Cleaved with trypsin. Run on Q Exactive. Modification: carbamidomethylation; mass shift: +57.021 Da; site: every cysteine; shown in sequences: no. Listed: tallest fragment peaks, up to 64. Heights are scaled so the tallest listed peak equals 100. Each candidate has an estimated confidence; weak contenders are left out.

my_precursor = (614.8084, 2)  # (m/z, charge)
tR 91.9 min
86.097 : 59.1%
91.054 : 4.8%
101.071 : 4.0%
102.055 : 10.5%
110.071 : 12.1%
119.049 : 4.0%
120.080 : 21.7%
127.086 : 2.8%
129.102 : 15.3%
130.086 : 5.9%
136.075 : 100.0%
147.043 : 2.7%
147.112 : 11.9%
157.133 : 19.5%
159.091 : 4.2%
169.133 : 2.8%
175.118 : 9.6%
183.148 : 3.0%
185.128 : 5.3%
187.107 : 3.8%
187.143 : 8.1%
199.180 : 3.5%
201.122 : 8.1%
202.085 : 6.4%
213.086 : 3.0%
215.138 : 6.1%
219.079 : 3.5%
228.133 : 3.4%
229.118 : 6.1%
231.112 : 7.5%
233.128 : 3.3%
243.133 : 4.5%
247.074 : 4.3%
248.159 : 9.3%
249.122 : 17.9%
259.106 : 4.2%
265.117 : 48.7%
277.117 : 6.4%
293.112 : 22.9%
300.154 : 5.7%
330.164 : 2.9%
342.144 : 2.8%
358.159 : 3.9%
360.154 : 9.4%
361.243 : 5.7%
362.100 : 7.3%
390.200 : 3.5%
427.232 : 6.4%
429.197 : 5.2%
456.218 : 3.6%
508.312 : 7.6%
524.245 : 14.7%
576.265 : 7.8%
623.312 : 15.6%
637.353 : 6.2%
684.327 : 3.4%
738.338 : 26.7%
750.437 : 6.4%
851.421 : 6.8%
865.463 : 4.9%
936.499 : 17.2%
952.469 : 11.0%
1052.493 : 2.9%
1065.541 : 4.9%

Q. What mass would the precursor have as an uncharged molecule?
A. Evaluating 2 × (m/z − 1.00728) gives 1227.602 Da.

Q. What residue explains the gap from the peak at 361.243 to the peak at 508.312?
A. Observed 147.069, residue mass 147.068, matched to phenylalanine (F).

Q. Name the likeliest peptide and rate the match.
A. YEADIEFITK (confidence 0.99)

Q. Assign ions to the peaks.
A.
mz,ion
86.097,immonium L/I
102.055,immonium E
120.080,immonium F
129.102,y1-H2O
130.086,y1-NH3
136.075,immonium Y
147.112,y1
187.143,internal-IT-CO
201.122,internal-DI-CO
215.138,internal-IT
229.118,internal-DI
243.133,internal-IE
248.159,y2
249.122,internal-EF-CO
259.106,internal-EF-H2O
265.117,a2
277.117,internal-EF
293.112,b2
358.159,internal-DIE
361.243,y3
390.200,internal-IEF
429.197,internal-EADI
508.312,y4
637.353,y5
750.437,y6
865.463,y7
936.499,y8
1065.541,y9
Likely interfering peptide: AIDMDIEGPDVDIDGHK/3 at m/z 613.95, with b2 185.128, b3 300.154, y4 456.218, y6 684.327, y10 1052.493